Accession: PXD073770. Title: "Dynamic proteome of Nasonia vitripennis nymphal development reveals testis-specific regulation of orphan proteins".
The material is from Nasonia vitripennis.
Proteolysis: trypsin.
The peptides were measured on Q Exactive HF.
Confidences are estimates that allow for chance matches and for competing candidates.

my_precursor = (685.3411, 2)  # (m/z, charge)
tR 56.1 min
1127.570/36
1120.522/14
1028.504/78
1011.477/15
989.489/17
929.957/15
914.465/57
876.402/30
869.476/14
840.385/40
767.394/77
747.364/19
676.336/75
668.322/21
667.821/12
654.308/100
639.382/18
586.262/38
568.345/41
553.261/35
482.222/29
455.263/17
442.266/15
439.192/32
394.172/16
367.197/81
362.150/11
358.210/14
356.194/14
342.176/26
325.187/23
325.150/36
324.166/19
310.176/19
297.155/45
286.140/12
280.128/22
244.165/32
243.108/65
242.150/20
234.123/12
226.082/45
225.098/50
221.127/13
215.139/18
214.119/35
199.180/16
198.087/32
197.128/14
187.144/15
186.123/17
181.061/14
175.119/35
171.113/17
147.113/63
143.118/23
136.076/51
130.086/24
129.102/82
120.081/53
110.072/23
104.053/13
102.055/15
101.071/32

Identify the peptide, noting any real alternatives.
QNVNFLTADGYK
Match confidence: firm

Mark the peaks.
147.113 [y1]; 310.176 [y2]; 367.197 [y3]; 482.222 [y4]; 553.261 [y5]; 654.308 [y6]; 767.394 [y7]; 914.465 [y8]; 1028.504 [y9]; 1127.570 [y10]; 243.108 [b2]; 342.176 [b3]; 129.102 [y1-H2O]; 130.086 [y1-NH3]; 1011.477 [y9-NH3]; 225.098 [b2-H2O]; 226.082 [b2-NH3]; 324.166 [b3-H2O]; 325.150 [b3-NH3]; 439.192 [b4-NH3]; 586.262 [b5-NH3]; 101.071 [a1]; 676.336 [precursor-H2O++]; 186.123 [internal NV-CO]; 187.144 [internal LT-CO]; 197.128 [internal LT-H2O]; 214.119 [internal NV]; 215.139 [internal LT]; 120.081 [F immonium]; 136.076 [Y immonium]

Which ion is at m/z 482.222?
The identity of the m/z 482.222 peak is y4: the last 4 residues (DGYK), charge 1+.

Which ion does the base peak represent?
The signal at m/z 654.308 corresponds to y6, namely the last 6 residues (TADGYK), charge 1+.

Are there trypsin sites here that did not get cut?
Zero.

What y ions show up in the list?
y1, y2, y3, y4, y5, y6, y7, y8, y9 and y10.